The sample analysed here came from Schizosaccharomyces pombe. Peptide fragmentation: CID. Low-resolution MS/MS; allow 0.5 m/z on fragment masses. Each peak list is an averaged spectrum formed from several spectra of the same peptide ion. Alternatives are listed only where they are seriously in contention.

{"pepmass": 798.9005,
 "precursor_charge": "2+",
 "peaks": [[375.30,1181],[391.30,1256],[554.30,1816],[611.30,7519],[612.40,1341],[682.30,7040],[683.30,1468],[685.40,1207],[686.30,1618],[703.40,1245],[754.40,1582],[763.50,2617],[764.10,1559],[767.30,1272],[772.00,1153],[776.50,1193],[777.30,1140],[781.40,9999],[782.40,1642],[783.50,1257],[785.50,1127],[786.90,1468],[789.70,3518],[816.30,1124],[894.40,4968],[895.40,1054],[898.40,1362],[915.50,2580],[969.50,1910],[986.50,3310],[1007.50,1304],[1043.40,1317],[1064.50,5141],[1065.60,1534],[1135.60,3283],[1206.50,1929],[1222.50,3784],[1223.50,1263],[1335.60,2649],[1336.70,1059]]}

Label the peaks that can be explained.
554.30 y4
611.30 y5
682.30 y6
781.40 y7
894.40 y8
1007.50 y9
1064.50 y10
1135.60 y11
1222.50 y12
1335.60 y13
375.30 b3
703.40 b7
816.30 b8
915.50 b9
986.50 b10
1043.40 b11
1206.50 b12
685.40 b7-H2O
686.30 b7-NH3
898.40 b9-NH3
969.50 b10-NH3
391.30 y3 or y7^2
789.70 precursor-H2O^2
612.40 y5 iso1
683.30 y6 iso1
782.40 y7 iso1
895.40 y8 iso1
1065.60 y10 iso1
1223.50 y12 iso1
1336.70 y13 iso1

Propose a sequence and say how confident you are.
- NM(+15.99)LSAGLIVAGYDEK - 0.99

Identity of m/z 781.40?
mz=781.40; ion=y7; description=the last 7 residues (VAGYDEK), charge 1+

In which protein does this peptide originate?
Probable proteasome subunit beta type-1 (pre3, O43063), residues 116 to 130.

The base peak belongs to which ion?
At m/z 781.40 the ion is y7, which denotes the last 7 residues (VAGYDEK), charge 1+.